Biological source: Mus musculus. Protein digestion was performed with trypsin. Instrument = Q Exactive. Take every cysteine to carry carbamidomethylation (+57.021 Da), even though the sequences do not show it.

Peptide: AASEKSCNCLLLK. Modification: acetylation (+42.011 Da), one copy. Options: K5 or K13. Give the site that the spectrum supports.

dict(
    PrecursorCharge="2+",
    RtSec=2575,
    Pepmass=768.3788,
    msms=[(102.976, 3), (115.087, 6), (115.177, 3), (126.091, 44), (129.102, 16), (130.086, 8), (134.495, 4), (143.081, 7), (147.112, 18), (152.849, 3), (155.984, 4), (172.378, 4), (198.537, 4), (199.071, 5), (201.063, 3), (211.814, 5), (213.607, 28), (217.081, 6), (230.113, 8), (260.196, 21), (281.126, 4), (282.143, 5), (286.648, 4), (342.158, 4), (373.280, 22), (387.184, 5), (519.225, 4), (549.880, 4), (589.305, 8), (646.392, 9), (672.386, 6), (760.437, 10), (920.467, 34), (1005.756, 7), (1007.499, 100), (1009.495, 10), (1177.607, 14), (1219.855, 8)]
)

The peptide is AASEK(+42.01)SCNCLLLK, with the modification on K5. Judged by y3 at 373.280, y7 at 920.467 and y8 at 1007.499, the fit is to K5 and not to K13.

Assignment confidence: high
Fragment annotation: y1 147.11 | y2 260.20 | y3 373.28 | y5 646.39 | y6 760.44 | y7 920.47 | y8 1007.50 | y9 1177.61 | y9++ 589.31 | b2 143.08 | b3 230.11 | y1-H2O 129.10 | y1-NH3 130.09 | a2 115.09 | int. SE-H2O 199.07 | int. SE 217.08 | int. SEK(+42.01) 387.18 | immonium K(ac)-NH3 126.09